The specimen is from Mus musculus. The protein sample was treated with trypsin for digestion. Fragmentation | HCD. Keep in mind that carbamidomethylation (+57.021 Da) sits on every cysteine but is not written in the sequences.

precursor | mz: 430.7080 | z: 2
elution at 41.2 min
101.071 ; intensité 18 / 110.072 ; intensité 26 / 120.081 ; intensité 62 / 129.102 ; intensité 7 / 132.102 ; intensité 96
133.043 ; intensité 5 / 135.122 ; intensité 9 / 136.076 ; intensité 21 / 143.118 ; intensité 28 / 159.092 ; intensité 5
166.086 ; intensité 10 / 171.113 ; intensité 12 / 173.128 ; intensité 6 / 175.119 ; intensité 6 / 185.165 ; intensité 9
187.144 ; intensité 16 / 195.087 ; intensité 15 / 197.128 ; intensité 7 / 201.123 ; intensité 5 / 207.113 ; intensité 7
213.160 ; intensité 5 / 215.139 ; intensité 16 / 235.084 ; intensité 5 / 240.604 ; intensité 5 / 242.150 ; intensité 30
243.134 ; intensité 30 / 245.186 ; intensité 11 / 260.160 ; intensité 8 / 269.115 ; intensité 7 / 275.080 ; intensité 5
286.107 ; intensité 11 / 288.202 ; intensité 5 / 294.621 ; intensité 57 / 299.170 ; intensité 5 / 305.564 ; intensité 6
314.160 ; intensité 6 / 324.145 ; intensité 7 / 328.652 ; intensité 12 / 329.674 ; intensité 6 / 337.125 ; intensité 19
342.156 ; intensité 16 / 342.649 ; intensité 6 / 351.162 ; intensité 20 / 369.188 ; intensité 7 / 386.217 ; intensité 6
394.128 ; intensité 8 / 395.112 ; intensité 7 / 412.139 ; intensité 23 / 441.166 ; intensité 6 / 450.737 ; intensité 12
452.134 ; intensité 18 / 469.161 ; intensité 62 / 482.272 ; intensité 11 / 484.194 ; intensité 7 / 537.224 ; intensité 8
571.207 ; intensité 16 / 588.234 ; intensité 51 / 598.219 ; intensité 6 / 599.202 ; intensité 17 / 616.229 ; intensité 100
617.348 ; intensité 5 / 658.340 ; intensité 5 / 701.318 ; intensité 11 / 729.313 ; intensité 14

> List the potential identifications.
1. CNHGFIL [high]

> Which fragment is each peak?
616.229  b5
132.102  y1
469.161  b4
120.081  imm. F
588.234  a5
110.072  imm. H
412.139  b3
452.134  b4-17
599.202  b5-17
342.156  HGF internal
195.087  HG internal
729.313  b6
245.186  y2
701.318  a6
394.128  b3-18
395.112  b3-17
598.219  b5-18
441.166  a4
235.084  b4^2
133.043  a1
275.080  b2

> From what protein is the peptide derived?
Fibrillin-1 (Fbn1, Q61554), residues 1918 to 1924.